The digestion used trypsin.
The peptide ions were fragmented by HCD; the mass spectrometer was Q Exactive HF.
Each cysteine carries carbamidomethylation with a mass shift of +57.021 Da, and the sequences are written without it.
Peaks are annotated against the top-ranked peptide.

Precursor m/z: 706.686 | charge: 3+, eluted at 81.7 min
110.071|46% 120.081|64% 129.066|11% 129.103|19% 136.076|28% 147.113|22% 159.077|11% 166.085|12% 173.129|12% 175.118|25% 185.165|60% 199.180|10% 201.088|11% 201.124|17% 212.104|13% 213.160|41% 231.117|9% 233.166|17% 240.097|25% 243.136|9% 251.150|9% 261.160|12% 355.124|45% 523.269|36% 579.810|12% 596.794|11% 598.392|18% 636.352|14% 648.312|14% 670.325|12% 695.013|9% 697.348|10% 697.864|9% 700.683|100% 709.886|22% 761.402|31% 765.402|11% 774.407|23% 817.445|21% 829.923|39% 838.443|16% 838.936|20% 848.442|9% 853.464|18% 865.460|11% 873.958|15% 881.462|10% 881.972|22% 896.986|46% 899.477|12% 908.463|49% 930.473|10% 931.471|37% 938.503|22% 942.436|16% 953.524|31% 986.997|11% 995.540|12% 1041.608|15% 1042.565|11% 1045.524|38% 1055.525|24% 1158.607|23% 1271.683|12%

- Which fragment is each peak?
  immonium H (110.071), immonium F (120.081), y(1)+ (175.118), internal MV (231.117), internal FL-CO (233.166), b(2)-NH3+ (240.097), internal LH (251.150), internal FL (261.160), b(3)-NH3+ (355.124), y(8)++ (523.269), y(9)++ (579.810), b(10)-H2O++ (596.794), y(10)++ (636.352), y(5)+ (648.312), b(11)-H2O++ (670.325), precursor-H2O+++ (700.683), y(11)++ (709.886), y(6)+ (761.402), y(12)-H2O++ (765.402), y(12)++ (774.407), y(13)-NH3++ (829.923), y(13)++ (838.443), y(14)++ (873.958), y(7)+ (908.463), y(15)++ (931.471), b(8)-H2O+ (942.436), y(16)-NH3++ (986.997), y(8)+ (1045.524), b(9)-H2O+ (1055.525), y(9)+ (1158.607), y(10)+ (1271.683)

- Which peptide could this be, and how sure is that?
  QQDAQEFLLHFINMVER
Certainty: confident, 99%
Next best: none found

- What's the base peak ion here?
  You are looking at precursor-H2O+++ at m/z 700.683, which corresponds to the whole peptide after loss of water.

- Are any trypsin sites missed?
  There are none.

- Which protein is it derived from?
  ubiquitinyl hydrolase 1 (F2P81_002067, A0A6A4TMA8), residues 431 to 447; the same sequence is also encoded elsewhere (other genes: 1).